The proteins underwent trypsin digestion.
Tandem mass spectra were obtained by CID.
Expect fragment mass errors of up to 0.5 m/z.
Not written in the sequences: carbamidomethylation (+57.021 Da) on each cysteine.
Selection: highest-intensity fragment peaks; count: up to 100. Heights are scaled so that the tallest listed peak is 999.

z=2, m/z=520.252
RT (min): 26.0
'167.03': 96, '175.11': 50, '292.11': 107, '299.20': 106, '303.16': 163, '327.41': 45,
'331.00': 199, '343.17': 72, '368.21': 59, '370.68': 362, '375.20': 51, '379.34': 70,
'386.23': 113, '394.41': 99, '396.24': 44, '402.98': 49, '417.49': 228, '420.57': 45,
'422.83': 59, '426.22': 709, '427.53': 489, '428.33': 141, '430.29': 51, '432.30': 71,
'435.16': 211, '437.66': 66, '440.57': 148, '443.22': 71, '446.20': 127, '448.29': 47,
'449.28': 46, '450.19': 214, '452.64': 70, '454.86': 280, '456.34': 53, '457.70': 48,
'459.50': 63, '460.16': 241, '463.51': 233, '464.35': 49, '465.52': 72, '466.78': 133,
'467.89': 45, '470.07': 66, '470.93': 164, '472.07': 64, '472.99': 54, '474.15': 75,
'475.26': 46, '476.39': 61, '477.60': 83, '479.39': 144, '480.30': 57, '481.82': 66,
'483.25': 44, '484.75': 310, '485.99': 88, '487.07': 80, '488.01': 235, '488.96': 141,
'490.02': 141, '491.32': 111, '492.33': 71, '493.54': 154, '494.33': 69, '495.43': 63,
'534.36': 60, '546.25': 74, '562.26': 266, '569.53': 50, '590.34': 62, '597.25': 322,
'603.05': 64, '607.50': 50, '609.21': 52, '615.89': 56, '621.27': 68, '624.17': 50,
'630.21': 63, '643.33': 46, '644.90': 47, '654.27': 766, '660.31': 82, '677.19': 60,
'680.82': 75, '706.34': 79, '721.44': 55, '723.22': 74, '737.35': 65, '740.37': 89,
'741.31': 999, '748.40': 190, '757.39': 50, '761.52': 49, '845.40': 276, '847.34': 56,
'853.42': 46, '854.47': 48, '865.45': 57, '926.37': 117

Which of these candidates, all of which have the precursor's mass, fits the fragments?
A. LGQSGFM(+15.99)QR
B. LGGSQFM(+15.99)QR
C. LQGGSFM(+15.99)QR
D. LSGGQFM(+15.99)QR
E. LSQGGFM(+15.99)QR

Choose A, LGQSGFM(+15.99)QR.

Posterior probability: 99%
Annotation: 175.11 [y1] | 299.20 [b3] | 303.16 [y2] | 368.21 [b4-H2O] | 386.23 [b4] | 426.22 [b5-NH3 or y7-H2O^2] | 435.16 [y7^2] | 443.22 [b5] | 450.19 [y3] | 562.26 [a6] | 590.34 [b6] | 597.25 [y4] | 654.27 [y5] | 737.35 [b7] | 741.31 [y6] | 847.34 [b8-H2O] | 865.45 [b8] | 926.37 [y8]